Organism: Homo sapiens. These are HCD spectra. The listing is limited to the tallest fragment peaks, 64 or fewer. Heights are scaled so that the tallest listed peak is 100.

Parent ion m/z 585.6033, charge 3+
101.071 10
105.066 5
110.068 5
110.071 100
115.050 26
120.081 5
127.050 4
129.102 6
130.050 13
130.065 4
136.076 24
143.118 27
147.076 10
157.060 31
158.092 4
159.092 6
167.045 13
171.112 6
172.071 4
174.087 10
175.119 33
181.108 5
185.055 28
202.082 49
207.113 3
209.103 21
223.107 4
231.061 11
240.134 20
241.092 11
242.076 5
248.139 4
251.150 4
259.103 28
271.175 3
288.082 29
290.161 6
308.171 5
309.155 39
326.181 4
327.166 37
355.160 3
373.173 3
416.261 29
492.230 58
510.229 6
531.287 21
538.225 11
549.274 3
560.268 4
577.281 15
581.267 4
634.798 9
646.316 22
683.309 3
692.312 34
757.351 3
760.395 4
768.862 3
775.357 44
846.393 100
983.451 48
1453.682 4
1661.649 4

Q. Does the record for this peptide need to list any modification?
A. No.

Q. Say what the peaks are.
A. [(175.119, "y1"), (416.261, "y3"), (531.287, "y4"), (646.316, "y5"), (775.357, "y6"), (846.393, "y7"), (983.451, "y8"), (492.230, "y8 2+"), (577.281, "y10 2+"), (634.798, "y11 2+"), (692.312, "y12 2+"), (202.082, "b2"), (259.103, "b3"), (158.092, "y1-NH3"), (271.175, "y2-NH3"), (757.351, "y6-H2O"), (683.309, "y12-H2O 2+"), (185.055, "b2-NH3"), (241.092, "b3-H2O"), (242.076, "b3-NH3"), (355.160, "b4-NH3"), (174.087, "a2"), (143.118, "int GI-CO"), (171.112, "int GI"), (172.071, "int NG"), (181.108, "int HA-CO"), (209.103, "int HA"), (231.061, "int DD"), (251.150, "int LH"), (288.082, "int DDG"), (308.171, "int GLH"), (101.071, "imm Q"), (110.071, "imm H")]

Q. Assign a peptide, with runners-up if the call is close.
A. SNGIDDGLHAEDDQLR (0.99)

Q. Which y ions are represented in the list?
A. y1, y3, y4, y5, y6, y7, y8, y10, y11 and y12.

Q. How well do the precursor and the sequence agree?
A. m/z (calc) = 585.6028; error = +0.8 ppm.

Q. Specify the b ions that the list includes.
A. b2 and b3.

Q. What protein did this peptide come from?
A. Klotho (KL, Q9UEF7), residues 872 to 887.